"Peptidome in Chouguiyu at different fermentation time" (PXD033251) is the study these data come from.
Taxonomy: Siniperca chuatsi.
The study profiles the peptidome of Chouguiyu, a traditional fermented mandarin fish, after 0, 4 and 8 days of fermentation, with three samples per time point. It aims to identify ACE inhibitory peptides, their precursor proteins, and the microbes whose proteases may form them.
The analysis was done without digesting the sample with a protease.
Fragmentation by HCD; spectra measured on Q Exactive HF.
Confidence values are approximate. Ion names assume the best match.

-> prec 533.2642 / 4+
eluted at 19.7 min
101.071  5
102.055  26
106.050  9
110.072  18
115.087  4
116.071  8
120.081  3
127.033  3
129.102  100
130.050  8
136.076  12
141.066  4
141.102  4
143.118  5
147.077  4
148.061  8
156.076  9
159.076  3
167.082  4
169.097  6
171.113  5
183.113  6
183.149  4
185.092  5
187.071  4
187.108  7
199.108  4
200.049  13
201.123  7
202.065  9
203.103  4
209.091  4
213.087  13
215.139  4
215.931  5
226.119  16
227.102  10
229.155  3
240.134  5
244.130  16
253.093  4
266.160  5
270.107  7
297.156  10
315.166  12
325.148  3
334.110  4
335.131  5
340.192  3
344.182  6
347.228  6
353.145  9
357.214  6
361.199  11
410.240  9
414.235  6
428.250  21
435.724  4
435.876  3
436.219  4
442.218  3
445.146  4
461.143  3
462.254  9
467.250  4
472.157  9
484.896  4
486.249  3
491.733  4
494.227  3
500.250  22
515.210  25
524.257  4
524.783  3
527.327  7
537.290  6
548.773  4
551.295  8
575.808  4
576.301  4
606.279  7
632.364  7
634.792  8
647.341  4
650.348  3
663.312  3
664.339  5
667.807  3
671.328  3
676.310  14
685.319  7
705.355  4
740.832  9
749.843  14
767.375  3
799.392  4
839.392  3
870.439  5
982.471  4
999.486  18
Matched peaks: {"106.050": "y1 +S", "347.228": "y3 +KI", "462.254": "y4 +D", "632.364": "y6 +VA", "799.392": "b6", "870.439": "b7 +A", "435.724": "b7^2", "999.486": "b8 +E", "500.250": "b8^2", "548.773": "b9^2 +P", "606.279": "b10^2 +D", "634.792": "b11^2 +G", "685.319": "b12^2 +T", "749.843": "b13^2 +E", "201.123": "y2-H2O", "240.134": "b2-NH3", "120.081": "b2-H2O^2", "982.471": "b8-NH3", "491.733": "b8-NH3^2", "676.310": "b12-H2O^2", "740.832": "b13-H2O^2", "270.107": "int PDG", "315.166": "int ADK", "357.214": "int DKI", "414.235": "int VADK", "428.250": "int ADKI", "101.071": "imm(Q)", "102.055": "imm(E)"}
Possible identities:
1) KQREEQAEPDGTEVADKIS - almost certain, 99%
Formula: C87H144N26O36
Explained intensity: 32%